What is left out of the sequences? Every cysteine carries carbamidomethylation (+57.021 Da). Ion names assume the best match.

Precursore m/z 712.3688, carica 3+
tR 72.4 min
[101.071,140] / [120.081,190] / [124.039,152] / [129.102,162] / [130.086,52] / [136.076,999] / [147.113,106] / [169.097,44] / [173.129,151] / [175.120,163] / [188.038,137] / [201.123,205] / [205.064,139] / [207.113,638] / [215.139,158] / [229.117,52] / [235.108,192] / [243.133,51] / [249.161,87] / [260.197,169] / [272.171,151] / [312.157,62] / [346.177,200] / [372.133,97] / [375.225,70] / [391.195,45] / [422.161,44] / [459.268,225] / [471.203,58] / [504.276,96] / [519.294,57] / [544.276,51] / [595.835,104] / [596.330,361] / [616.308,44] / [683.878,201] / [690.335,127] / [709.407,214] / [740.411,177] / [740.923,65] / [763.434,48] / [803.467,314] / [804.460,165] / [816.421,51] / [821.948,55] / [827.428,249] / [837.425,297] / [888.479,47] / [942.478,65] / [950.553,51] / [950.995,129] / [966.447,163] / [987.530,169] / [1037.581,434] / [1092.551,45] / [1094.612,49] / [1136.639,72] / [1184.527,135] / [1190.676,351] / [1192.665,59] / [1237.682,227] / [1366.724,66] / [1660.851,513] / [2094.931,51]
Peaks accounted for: y1 +R (175.120), y4 +ANV (459.268), y5 +H (596.330), y6 +L (709.407), y8 +LQ (950.553), y9 +S (1037.581), y9²⁺ (519.294), y10 +V (1136.639), y11 +T (1237.682), y12 +E (1366.724), y12²⁺ (683.878), y13²⁺ +L (740.411), y14²⁺ +Y (821.948), y17²⁺ +GSN (950.995), b2 +AY (235.108), y17-NH3²⁺ (942.478), a2 (207.113), internal TV-CO (173.129), internal TV (201.123), internal LE-CO (215.139), internal LE (243.133), internal NYL (391.195), Q immonium (101.071), Y immonium (136.076)
Hits:
- AYGSNYLETVSLQLHANVR [99%]
Theoretical neutral mass: 2134.0807 Da | Backbone bonds with an ion: 12 of 18 | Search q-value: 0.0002 | Precursor neutral mass: 2134.085 Da

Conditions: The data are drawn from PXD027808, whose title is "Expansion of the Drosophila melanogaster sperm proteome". In terms of species, the sample is from Drosophila melanogaster. Conditions of this sample: strain: w1118; material: sperm from seminal vesicles; time: 7 days old; medium: cornmeal medium. Protease: trypsin. Which instrument? Q Exactive.